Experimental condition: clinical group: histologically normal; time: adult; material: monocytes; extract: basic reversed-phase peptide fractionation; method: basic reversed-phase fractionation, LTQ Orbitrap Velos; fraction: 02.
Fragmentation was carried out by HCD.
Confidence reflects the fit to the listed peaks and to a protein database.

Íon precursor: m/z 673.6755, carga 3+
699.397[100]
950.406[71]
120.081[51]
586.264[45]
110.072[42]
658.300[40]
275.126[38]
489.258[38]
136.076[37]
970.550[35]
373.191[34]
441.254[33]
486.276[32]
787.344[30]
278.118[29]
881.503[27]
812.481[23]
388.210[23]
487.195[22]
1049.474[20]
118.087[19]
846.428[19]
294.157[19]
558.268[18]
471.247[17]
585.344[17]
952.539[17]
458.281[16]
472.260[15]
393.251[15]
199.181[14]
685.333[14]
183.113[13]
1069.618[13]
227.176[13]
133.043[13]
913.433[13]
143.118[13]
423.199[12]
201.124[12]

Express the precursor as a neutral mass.
Mass (neutral) 2018.005 Da, computed as (m/z − 1.00728) × 3.

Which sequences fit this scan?
HHITPLLSAVYEGHVSC(cam)V (prob. 0.99)

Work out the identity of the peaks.
- 110.072: Imm-H
- 118.087: y1
- 133.043: Imm-C(cam)
- 136.076: Imm-Y
- 183.113: int(LS-H2O)
- 199.181: int(LL-CO)
- 201.124: int(LS)
- 227.176: int(LL)
- 275.126: b2
- 278.118: y2
- 294.157: int(GHV)
- 388.210: b3
- 423.199: int(EGHV)
- 441.254: b8-H2O^2+
- 471.247: b4-H2O
- 487.195: int(YEGH)
- 489.258: b4
- 658.300: y6
- 699.397: b6
- 787.344: y7
- 812.481: b7
- 881.503: b8-H2O
- 950.406: y8
- 952.539: b9-H2O
- 970.550: b9
- 1049.474: y9
- 1069.618: b10

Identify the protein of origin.
Myotrophin (MTPN, P58546), residues 67 to 84.